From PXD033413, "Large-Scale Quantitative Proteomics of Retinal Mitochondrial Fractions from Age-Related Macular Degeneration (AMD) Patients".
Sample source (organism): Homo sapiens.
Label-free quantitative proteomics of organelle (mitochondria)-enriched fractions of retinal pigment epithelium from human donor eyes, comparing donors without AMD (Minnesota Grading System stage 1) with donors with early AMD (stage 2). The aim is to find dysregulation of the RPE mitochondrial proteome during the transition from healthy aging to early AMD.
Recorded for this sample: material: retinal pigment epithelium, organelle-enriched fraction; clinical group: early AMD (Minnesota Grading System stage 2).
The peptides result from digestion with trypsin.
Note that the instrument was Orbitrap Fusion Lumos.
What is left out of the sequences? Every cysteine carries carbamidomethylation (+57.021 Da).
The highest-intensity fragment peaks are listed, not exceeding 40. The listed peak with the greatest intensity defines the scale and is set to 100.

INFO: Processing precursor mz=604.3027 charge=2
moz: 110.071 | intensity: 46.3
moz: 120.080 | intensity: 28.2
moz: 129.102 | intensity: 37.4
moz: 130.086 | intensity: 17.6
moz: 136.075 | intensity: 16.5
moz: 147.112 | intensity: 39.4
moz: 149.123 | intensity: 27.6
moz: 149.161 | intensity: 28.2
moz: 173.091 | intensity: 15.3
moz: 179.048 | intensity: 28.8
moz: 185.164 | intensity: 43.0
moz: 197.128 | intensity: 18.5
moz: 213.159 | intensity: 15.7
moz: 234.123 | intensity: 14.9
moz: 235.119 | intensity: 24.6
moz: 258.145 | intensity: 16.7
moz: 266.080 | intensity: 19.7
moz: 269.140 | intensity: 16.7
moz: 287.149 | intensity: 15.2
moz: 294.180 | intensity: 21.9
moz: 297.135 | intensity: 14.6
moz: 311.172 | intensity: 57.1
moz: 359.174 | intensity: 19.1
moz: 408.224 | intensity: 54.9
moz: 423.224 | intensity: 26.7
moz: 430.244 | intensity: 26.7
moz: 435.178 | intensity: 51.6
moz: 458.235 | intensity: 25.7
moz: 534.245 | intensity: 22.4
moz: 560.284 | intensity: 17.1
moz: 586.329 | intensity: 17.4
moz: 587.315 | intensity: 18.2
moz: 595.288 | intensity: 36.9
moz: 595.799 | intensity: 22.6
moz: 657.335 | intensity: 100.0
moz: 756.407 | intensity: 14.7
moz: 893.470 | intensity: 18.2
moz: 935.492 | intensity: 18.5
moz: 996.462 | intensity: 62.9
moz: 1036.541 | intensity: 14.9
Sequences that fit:
1. QWHVPHFEK | high
Mods: none | Molecular formula: C58H78N16O13 | Backbone bonds with an ion: 6 of 8 | From protein: Spermatogenesis-associated protein 20 (SPATA20, Q8TB22) | Location: 325-333 | Species: Homo sapiens | Precursor neutral mass: 1206.591 Da
Peak assignments:
H immonium 110.071
F immonium 120.080
y1-H2O+ 129.102
y1-NH3+ 130.086
y1+ 147.112
internal-VP 197.128
internal-PH 235.119
y2-H2O+ 258.145
a2+ 287.149
b2-H2O+ 297.135
y3+ 423.224
b3-NH3+ 435.178
b4-NH3+ 534.245
y4+ 560.284
p-NH3++ 595.799
y5+ 657.335
y6+ 756.407
y7+ 893.470